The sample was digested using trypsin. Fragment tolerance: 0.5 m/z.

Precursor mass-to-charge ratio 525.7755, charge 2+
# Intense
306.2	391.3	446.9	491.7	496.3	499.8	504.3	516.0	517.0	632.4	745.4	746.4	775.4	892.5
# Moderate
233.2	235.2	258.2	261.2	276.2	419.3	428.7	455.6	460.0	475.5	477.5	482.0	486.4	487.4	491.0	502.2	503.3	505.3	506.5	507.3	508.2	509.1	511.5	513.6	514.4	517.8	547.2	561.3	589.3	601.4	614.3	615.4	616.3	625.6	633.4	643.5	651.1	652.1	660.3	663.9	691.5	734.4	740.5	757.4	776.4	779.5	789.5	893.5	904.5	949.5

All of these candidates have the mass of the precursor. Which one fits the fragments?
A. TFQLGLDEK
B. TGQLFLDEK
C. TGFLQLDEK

Option C: TGFLQLDEK.

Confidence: 99%
Interpreted peaks:
258.2: y2-H2O
276.2: y2
306.2: b3
391.3: y3
419.3: b4
446.9: y7++
475.5: y8++
504.3: y4
505.3: y4 13C
547.2: b5
614.3: y5-H2O
632.4: y5
633.4: y5 13C
643.5: b6-NH3
660.3: b6
745.4: y6
746.4: y6 13C
757.4: b7-H2O
775.4: b7
776.4: b7 13C
892.5: y7
893.5: y7 13C
904.5: b8
949.5: y8